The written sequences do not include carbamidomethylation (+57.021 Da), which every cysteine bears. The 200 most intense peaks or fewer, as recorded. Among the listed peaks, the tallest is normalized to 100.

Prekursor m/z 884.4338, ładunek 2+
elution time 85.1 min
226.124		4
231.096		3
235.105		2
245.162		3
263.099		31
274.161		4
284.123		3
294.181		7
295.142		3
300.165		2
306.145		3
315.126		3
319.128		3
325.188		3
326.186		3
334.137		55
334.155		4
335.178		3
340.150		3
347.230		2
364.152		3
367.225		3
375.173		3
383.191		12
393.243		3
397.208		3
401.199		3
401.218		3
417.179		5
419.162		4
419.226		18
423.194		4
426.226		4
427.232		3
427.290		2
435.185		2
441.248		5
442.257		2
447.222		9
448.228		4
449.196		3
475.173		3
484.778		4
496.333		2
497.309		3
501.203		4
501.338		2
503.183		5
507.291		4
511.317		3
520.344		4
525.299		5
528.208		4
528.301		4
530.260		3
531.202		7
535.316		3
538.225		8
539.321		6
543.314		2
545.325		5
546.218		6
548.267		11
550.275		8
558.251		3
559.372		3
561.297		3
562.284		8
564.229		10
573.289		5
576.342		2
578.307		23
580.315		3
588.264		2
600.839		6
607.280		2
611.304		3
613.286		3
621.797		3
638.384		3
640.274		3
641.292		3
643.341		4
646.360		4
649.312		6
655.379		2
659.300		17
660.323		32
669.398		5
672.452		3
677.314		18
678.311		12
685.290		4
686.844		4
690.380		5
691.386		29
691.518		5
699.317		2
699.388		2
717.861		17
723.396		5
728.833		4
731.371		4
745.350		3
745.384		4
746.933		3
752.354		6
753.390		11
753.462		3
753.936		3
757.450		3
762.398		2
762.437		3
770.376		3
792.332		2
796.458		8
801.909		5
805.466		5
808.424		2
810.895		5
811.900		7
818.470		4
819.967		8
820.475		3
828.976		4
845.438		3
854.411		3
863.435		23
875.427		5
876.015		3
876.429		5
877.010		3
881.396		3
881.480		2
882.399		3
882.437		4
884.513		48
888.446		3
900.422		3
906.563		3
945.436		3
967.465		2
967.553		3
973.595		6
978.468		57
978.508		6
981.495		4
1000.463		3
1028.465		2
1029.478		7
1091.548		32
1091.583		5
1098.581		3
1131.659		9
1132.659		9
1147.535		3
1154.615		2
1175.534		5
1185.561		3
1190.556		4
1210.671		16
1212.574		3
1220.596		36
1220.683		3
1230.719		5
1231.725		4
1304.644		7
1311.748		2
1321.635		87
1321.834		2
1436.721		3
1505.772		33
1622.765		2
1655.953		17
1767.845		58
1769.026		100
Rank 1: FDAITEIDGDLHFFK (99%)
Mods: none; Elemental formula: C83H118N18O25; Share of listed intensity explained: 46%; Precursor neutral mass: 1766.853 Da; Order not fixed by the main ion series: G9-D10, F14-K15
Fragment assignments:
m/z 294.181: y(2) +FK
m/z 441.248: y(3) +F
m/z 578.307: y(4) +H
m/z 691.386: y(5) +L
m/z 863.435: y(7) +GD
m/z 978.468: y(8) +D
m/z 1091.548: y(9) +I
m/z 1220.596: y(10) +E
m/z 1321.635: y(11) +T
m/z 717.861: y(12)^2 +I
m/z 1505.772: y(13) +A
m/z 753.390: y(13)^2
m/z 810.895: y(14)^2 +D
m/z 263.099: b(2) +FD
m/z 334.137: b(3) +A
m/z 447.222: b(4) +I
m/z 548.267: b(5) +T
m/z 677.314: b(6) +E
m/z 1190.556: b(11)
m/z 845.438: y(7)-H2O
m/z 530.260: b(5)-H2O
m/z 659.300: b(6)-H2O
m/z 728.833: b(13)-H2O^2
m/z 235.105: a(2)
m/z 306.145: a(3)
m/z 419.226: a(4)
m/z 649.312: a(6)
m/z 875.427: p-H2O^2
m/z 1767.845: p
m/z 231.096: TE internal
m/z 295.142: FF internal
m/z 401.199: DAIT internal
m/z 448.228: b(4) 13C
m/z 678.311: b(6) 13C
Probably mixed in: IPLNTVASATELVITVK [z=2] - y(3) 347.230, b(5) 539.321, b(6) 638.384, b(8) 796.458, y(9) 973.595, y(11) 1131.659, b(12) 1210.671, y(12) 1230.719, y(16) 1655.953

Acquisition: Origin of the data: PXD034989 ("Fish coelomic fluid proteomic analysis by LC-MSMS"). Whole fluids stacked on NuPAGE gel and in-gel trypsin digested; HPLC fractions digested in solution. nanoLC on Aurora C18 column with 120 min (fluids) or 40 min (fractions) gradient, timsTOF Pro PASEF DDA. Enzyme used for proteolysis: trypsin. Measurements were performed with timsTOF Pro as the instrument.